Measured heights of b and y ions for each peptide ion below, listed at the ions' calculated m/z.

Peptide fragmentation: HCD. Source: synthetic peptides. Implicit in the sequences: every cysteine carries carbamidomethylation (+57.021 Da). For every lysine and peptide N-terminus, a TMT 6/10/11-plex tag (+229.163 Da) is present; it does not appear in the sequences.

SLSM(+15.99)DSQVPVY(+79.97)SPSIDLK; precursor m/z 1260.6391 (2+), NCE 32
1427.7385 [999] <y10>;
1093.5397 [849] <b8>;
489.3598 [809] <y2>;
376.2757 [470] <y1>;
994.4713 [430] <b7>;
901.5556 [420] <y6>;
779.3807 [330] <b5>;
604.3867 [320] <y3>;
988.5876 [280] <y7>;
430.2863 [150] <b2>;
1741.8975 [140] <y13>;
317.2022 [130] <b1>;
517.3184 [110] <b3>;
1231.6173 [110] <y8>;
1526.8069 [110] <y11>;
717.4708 [80] <y4>;
1289.6609 [70] <b10>;
866.4127 [60] <b6>;
714.3729 [40] <y10++>;
1619.7225 [40] <b12>;
664.3537 [30] <b4>;
804.5028 [30] <y5>;
1190.5924 [30] <b9>;
1532.6906 [20] <b11>

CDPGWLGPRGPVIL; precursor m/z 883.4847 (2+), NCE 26
505.2278 [999] <b2>;
1261.7416 [440] <y12>;
817.9374 [170] <b13++>;
634.8240 [60] <b9++>;
958.4654 [50] <b6>;
390.2009 [40] <b1>;
808.5040 [40] <y8>;
845.3813 [40] <b5>;
663.3347 [20] <b10++>;
751.4825 [20] <y7>;
921.5880 [20] <y9>;
1015.4869 [20] <b7>;
1376.7686 [10] <y13>

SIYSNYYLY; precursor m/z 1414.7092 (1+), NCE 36
317.2022 [999] <b1>;
794.4246 [989] <b5>;
430.2863 [829] <b2>;
593.3496 [599] <b3>;
680.3817 [599] <b4>;
957.4879 [470] <b6>;
1120.5513 [90] <b7>

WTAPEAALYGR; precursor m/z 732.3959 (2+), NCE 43
175.1190 [999] <y1>;
588.3343 [579] <b3>;
650.3621 [480] <y6>;
517.2972 [470] <b2>;
416.2495 [440] <b1>;
876.4574 [440] <y8>;
956.5039 [360] <b7>;
1048.5422 [340] <y10>;
814.4297 [330] <b5>;
885.4668 [280] <b6>;
947.4945 [240] <y9>;
232.1404 [130] <y2>;
508.2878 [130] <y4>;
395.2037 [120] <y3>;
579.3250 [80] <y5>;
1069.5880 [70] <b8>;
779.4046 [60] <y7>

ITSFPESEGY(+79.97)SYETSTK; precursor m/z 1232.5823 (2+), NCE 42
376.2757 [999] <y1>;
531.3340 [709] <b3>;
343.2543 [599] <b1>;
444.3019 [529] <b2>;
678.4024 [350] <b4>;
564.3555 [260] <y3>;
477.3234 [250] <y2>;
665.4031 [250] <y4>;
794.4457 [110] <y5>;
1044.5410 [100] <y7>;
904.4977 [90] <b6>;
957.5090 [90] <y6>;
991.5298 [50] <b7>;
1120.5724 [50] <b8>;
1177.5939 [40] <b9>;
1344.5922 [40] <y9>

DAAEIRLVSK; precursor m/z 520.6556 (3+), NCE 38
472.8264 [999] <y6++>;
616.3140 [549] <b4>;
463.3078 [310] <y2>;
608.3848 [220] <y9++>;
562.3762 [190] <y3>;
487.2714 [170] <b3>;
443.2532 [160] <b6++>;
675.4603 [150] <y4>;
345.1971 [100] <b1>;
376.2757 [80] <y1>;
416.2343 [60] <b2>;
729.3980 [40] <b5>;
572.8662 [30] <y8++>;
416.2843 [20] <y5++>;
499.7953 [20] <b7++>;
549.3295 [20] <b8++>;
592.8455 [20] <b9++>;
537.3477 [10] <y7++>

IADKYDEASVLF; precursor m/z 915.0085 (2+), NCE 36
726.3928 [999] <b9++>;
582.8369 [649] <b6++>;
682.8768 [380] <b8++>;
647.3582 [320] <b7++>;
775.9269 [320] <b10++>;
529.3184 [270] <b3>;
343.2543 [140] <b1>;
832.4690 [140] <b11++>;
279.1703 [90] <y2>;
414.2914 [60] <b2>;
166.0863 [30] <y1>;
1164.6665 [30] <b6>;
1293.7091 [30] <b7>;
1300.6986 [20] <y9>;
1364.7462 [20] <b8>;
1451.7782 [20] <b9>;
886.5762 [10] <b4>

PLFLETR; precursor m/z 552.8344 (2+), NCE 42
276.1666 [999] <y2>;
587.3754 [569] <b3>;
175.1190 [480] <y1>;
440.3070 [390] <b2>;
700.4595 [230] <b4>;
829.5021 [170] <b5>;
665.3617 [80] <y5>;
778.4457 [60] <y6>;
518.2933 [40] <y4>;
405.2092 [30] <y3>;
327.2230 [20] <b1>

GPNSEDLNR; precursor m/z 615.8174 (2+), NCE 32
829.3889 [999] <b6>;
402.2459 [819] <y3>;
175.1190 [300] <y1>;
714.3620 [200] <b5>;
1056.5159 [190] <b8>;
944.4432 [170] <y8>;
942.4730 [160] <b7>;
287.1917 [140] <b1>;
517.2729 [120] <y4>;
498.2874 [90] <b3>;
585.3194 [60] <b4>;
289.1619 [50] <y2>;
733.3475 [40] <y6>

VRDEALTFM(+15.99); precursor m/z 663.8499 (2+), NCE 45
166.0532 [999] <y1>;
365.2083 [919] <b4++>;
400.7268 [470] <b5++>;
729.4092 [340] <b4>;
457.2689 [330] <b6++>;
800.4464 [260] <b5>;
313.1216 [250] <y2>;
600.3667 [210] <b3>;
329.2386 [200] <b1>;
507.7927 [120] <b7++>;
485.3397 [100] <b2>;
913.5305 [90] <b6>;
581.3269 [20] <b8++>;
1014.5781 [20] <b7>

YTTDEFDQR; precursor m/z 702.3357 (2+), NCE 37
303.1775 [999] <y2>;
1101.4938 [290] <b7>;
710.3558 [270] <b4>;
839.3984 [180] <b5>;
694.3155 [160] <y5>;
175.1190 [140] <y1>;
393.2336 [130] <b1>;
494.2812 [70] <b2>;
1011.4378 [70] <y8>;
565.2729 [50] <y4>;
595.3289 [40] <b3>;
986.4669 [40] <b6>;
910.3901 [30] <y7>;
809.3424 [20] <y6>;
418.2045 [10] <y3>